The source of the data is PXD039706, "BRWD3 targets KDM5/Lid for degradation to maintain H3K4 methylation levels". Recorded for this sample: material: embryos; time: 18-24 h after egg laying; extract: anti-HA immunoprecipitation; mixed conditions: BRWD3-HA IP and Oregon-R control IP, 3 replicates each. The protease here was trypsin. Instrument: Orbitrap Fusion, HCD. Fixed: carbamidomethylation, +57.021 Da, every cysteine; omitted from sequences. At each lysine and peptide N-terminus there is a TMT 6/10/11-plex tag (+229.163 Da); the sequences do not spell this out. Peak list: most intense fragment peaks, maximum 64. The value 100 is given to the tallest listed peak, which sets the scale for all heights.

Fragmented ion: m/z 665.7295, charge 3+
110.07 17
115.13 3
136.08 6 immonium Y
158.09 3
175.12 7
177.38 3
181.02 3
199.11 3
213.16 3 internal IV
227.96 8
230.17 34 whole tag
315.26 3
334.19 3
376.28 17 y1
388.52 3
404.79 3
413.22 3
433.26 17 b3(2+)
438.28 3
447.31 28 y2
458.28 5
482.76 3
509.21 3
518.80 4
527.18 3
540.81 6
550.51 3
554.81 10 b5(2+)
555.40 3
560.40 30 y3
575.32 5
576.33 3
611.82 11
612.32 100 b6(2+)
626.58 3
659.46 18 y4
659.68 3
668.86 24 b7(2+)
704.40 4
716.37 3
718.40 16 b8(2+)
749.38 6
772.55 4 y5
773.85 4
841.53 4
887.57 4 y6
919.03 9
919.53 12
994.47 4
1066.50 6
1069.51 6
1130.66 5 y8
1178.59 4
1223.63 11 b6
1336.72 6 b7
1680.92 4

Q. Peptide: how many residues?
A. Peptide length = 11 residues.

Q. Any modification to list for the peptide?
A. Modifications to report: none.

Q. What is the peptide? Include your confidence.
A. YKDNEDIVIAK
Posterior probability: 99%

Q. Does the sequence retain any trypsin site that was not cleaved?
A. The enzyme failed to cut after K2, giving a count of 1.

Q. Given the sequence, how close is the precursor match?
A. The m/z calculates to 665.7292, so the error is +0.5 ppm.